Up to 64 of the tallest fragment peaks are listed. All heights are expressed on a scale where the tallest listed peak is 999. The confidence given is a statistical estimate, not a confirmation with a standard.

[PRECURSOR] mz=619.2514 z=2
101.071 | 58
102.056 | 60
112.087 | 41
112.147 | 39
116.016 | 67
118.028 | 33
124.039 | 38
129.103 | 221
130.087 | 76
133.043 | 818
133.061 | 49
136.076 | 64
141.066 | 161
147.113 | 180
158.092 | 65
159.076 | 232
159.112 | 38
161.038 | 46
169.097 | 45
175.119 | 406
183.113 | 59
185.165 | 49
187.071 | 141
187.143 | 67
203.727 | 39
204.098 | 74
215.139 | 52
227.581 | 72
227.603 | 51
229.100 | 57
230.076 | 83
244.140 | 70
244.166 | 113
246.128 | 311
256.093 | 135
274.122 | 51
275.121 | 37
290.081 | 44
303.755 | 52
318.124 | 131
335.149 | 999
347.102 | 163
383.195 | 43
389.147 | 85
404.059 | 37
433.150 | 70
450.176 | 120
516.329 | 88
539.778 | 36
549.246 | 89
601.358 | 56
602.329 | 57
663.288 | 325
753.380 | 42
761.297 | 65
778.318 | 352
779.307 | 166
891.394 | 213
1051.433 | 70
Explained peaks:
mz,ion
175.119,y1
335.149,y2
450.176,y3
549.246,y4
663.288,y5
778.318,y6
891.394,y7
1051.433,y8
187.071,b2
347.102,b3
158.092,y1-NH3
318.124,y2-NH3
433.150,y3-NH3
159.076,a2
230.076,DN internal
246.128,C[Carbamidomethyl]L-CO internal
274.122,C[Carbamidomethyl]L internal
290.081,EC[Carbamidomethyl] internal
389.147,C[Carbamidomethyl]LD internal
102.056,imm. E
112.087,imm. R-NH3
133.043,imm. C(cam)
Putative peptide: GEC[Carbamidomethyl]LDNVDC[Carbamidomethyl]R
Est. probability: 0.99
Modified residues: carbamidomethylation on C3 and carbamidomethylation on C9
Elemental formula: C46H76N16O20S2
Calculated mass: 1236.4863 Da
Error: +1.6 ppm
Bond coverage: 8 of 9
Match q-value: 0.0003
From protein: Asperous, isoform A (aspr, Q9W5X1)
Residues: 105-114
Taxon: Drosophila melanogaster
Residues whose order the peaks leave open: G1-E2

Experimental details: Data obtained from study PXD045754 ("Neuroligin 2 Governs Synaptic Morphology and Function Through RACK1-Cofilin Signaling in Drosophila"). The biological material was derived from Drosophila melanogaster. Pull-down of protein complexes from Drosophila adult head lysates with GFP-Trap agarose or GST antibody plus Protein A/G agarose; trypsin digestion; LC-MS/MS on Q Exactive; searched against UniProt Drosophila proteins. Sample details: extract: affinity pull-down. The proteins underwent trypsin digestion. Peptides were fragmented with HCD and the spectra were recorded on Q Exactive.